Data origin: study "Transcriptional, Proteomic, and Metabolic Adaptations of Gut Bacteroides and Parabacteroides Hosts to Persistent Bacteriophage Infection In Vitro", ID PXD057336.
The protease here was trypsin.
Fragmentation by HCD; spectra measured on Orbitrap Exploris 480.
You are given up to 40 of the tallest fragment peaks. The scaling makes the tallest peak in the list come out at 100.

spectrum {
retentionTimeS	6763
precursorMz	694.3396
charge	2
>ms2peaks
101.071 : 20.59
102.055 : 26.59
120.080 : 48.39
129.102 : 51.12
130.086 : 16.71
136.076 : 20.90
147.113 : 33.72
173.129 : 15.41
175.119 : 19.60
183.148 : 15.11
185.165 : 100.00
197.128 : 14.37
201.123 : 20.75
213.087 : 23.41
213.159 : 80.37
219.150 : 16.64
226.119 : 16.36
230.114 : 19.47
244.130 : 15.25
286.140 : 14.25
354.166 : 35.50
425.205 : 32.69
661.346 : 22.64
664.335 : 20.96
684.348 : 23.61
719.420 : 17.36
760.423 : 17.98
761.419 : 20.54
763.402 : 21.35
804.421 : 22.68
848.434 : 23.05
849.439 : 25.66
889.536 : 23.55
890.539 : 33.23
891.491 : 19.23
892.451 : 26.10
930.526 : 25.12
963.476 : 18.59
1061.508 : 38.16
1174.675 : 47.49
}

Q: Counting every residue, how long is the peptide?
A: Number of residues: 13.

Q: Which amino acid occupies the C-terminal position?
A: The residue is lysine (K).

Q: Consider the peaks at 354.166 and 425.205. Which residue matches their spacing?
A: Spacing 71.039 -> alanine (A), residue mass 71.037.

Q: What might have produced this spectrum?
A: (pyro)-QEIAAEVAEM(ox)VAK, 0.99

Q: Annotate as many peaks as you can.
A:
m/z 101.071: imm Q
m/z 102.055: imm E
m/z 129.102: y1-18
m/z 130.086: y1-17
m/z 147.113: y1
m/z 201.123: y2-17
m/z 213.087: a2
m/z 354.166: b3
m/z 425.205: b4
m/z 664.335: y6
m/z 763.402: y7
m/z 892.451: y8
m/z 963.476: y9

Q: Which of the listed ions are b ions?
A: b3 and b4.

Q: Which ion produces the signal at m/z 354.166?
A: m/z 354.166 corresponds to b3, i.e. the first 3 residues (QEI), charge 1+.